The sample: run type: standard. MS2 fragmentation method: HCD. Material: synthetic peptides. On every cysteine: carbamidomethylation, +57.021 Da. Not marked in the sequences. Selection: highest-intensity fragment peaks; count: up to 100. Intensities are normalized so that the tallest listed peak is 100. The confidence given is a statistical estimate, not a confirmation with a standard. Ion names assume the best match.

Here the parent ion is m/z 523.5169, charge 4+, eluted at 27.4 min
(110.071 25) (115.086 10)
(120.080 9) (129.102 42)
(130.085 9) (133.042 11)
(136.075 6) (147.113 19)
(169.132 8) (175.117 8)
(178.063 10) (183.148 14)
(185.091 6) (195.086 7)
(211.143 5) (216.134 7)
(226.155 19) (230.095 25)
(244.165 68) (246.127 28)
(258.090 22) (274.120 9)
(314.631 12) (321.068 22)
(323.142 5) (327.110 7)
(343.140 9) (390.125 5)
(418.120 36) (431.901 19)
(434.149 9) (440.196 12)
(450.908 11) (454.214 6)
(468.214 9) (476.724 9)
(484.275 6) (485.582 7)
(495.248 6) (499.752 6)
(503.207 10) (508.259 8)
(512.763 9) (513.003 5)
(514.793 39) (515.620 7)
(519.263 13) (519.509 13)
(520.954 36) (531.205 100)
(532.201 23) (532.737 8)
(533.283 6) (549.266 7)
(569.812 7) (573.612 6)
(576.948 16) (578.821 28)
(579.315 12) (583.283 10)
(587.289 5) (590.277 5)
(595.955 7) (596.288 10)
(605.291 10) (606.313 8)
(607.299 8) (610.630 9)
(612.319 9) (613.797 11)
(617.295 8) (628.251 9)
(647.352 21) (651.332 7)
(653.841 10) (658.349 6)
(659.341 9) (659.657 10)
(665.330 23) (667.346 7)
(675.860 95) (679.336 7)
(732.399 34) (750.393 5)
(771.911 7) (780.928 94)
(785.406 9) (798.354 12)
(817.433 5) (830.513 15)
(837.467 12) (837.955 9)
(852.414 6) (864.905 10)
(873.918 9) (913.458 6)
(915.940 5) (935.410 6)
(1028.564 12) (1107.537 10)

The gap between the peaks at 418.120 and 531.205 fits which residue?
The spacing of 113.085 matches leucine or isoleucine (L/I), whose residue mass is 113.084.

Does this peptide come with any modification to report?
No, there is none to report.

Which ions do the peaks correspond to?
147.113 is y1 +K | 244.165 is y2 +P | 533.283 is y5 +STT | 1028.564 is y9 | 514.793 is y9^2 | 578.821 is y10^2 +Q | 647.352 is y11^2 +H | 431.901 is y11^3 | 675.860 is y12^2 +G | 450.908 is y12^3 | 732.399 is y13^2 +L | 780.928 is y14^2 +P | 520.954 is y14^3 | 837.467 is y15^2 +L | 665.330 is y17^3 +CC | 258.090 is b2 +PC | 418.120 is b3 +C | 531.205 is b4 +L | 628.251 is b5 +P | 798.354 is b7 +LG | 935.410 is b8 +H | 468.214 is b8^2 | 549.266 is b14^3 | 873.918 is b15^2 +T | 129.102 is y1-H2O | 130.085 is y1-NH3 | 226.155 is y2-H2O | 569.812 is y10-H2O^2 | 667.346 is y12-NH3^2 | 771.911 is y14-H2O^2 | 864.905 is b15-H2O^2 | 915.940 is b16-NH3^2 | 230.095 is a2 | 390.125 is a3 | 503.207 is a4 | 519.263 is parent-NH3^4 | 183.148 is int(LP-CO) | 195.086 is int(GH) | 211.143 is int(LP) | 246.127 is int(CL-CO) | 274.120 is int(CL) | 321.068 is int(CC) | 434.149 is int(CCL) | 110.071 is imm. H | 133.042 is imm. C(cam) | 519.509 is parent-NH3^4 isotope

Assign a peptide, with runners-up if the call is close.
PCCLPLGHQPRIESTTPK - 99%

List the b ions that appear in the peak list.
b2, b3, b4, b5, b7, b8, b14 and b15.

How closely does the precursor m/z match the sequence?
Using the theoretical m/z of 523.5173, one obtains an error of -0.8 ppm.